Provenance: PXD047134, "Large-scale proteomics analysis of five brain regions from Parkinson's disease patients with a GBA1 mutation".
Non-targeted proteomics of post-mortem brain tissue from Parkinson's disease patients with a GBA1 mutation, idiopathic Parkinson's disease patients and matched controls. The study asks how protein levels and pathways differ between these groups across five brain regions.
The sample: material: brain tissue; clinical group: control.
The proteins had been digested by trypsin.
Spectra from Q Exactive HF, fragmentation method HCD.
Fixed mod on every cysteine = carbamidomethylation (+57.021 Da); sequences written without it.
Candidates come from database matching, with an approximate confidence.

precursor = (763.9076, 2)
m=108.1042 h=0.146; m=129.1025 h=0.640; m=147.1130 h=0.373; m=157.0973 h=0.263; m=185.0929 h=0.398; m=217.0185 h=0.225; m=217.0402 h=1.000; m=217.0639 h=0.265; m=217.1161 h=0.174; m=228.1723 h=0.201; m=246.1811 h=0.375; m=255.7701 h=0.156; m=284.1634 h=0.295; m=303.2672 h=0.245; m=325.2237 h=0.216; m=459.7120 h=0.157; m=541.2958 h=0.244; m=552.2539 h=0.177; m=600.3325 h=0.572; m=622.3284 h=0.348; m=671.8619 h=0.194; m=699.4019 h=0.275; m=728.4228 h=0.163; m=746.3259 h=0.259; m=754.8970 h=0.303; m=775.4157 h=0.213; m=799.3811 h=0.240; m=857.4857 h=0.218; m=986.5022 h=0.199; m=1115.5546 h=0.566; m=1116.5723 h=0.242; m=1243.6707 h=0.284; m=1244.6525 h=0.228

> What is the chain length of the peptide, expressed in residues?
It contains 13 residues.

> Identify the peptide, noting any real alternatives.
SPVKEEEKPQEVK
Confidence: 0.99
Alternatives: none

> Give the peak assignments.
129.1025  y1-H2O
147.1130  y1
157.0973  a2
185.0929  b2
228.1723  y2-H2O
246.1811  y2
284.1634  b3
325.2237  internal PVK
541.2958  b5
600.3325  y5
622.3284  y10^2
671.8619  y11^2
728.4228  y6
754.8970  parent-H2O^2
799.3811  b7
857.4857  y7
986.5022  y8
1115.5546  y9
1243.6707  y10